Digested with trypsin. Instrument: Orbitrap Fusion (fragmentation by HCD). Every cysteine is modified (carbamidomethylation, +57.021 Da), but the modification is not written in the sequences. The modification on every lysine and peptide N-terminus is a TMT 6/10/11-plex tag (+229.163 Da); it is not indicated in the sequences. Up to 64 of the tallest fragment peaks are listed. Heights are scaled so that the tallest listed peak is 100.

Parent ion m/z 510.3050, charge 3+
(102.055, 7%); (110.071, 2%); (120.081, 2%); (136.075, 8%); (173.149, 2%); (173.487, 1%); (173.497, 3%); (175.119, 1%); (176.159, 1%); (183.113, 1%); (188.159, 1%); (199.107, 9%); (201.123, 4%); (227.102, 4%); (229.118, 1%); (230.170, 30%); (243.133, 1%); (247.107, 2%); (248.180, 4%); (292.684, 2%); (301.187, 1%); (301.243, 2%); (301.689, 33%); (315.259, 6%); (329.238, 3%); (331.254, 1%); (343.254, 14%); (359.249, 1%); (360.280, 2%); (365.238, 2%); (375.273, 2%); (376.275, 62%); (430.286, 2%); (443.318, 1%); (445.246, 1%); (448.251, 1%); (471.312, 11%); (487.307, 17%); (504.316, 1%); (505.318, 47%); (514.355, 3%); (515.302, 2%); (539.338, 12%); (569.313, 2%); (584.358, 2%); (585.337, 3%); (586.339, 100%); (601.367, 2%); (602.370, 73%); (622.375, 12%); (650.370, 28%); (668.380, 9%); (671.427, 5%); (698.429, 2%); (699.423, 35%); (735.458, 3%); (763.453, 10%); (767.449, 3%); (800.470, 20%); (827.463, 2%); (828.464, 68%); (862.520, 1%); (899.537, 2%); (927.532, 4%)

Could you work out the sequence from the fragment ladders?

Precursor (3+) at m/z 510.3050: neutral mass 1527.893 Da.

y series from the C-terminal end, starting value H2O + H+ (19.018):
y1 376.275: +357.257 = K(+229.16)
y2 505.318: +129.043 = E
y3 602.370: +97.052 = P
Gap from the last y ion to MH+: 926.53 = an unassigned stretch

b series from the N-terminal end, starting value H+ (1.007):
b1 343.254: +342.247 = L/I with the terminal +229.16
b2 471.312: +128.058 = Q
b3 586.339: +115.027 = D
b4 699.423: +113.084 = L/I
b5 828.464: +129.041 = E
b6 927.532: +99.068 = V
Delta mass, final b ion to full peptide (MH+ minus water): 583.36 = an unassigned stretch

Match = LQDLEVPEK, mass (calc.) = 1527.891 Da. Telling L from I takes more than these masses.

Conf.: 99%
Identified fragments: 376.275 [y1]; 505.318 [y2]; 602.370 [y3]; 301.689 [y3^2]; 343.254 [b1]; 471.312 [b2]; 586.339 [b3]; 699.423 [b4]; 828.464 [b5]; 927.532 [b6]; 359.249 [y1-17]; 487.307 [y2-18]; 584.358 [y3-18]; 292.684 [y3-18^2]; 569.313 [b3-17]; 315.259 [a1]; 443.318 [a2]; 671.427 [a4]; 800.470 [a5]; 899.537 [a6]; 199.107 [internal PE-28]; 201.123 [internal DL-28]; 227.102 [internal PE]; 229.118 [internal DL]; 243.133 [internal LE]; 102.055 [imm E]; 230.170 [intact tag]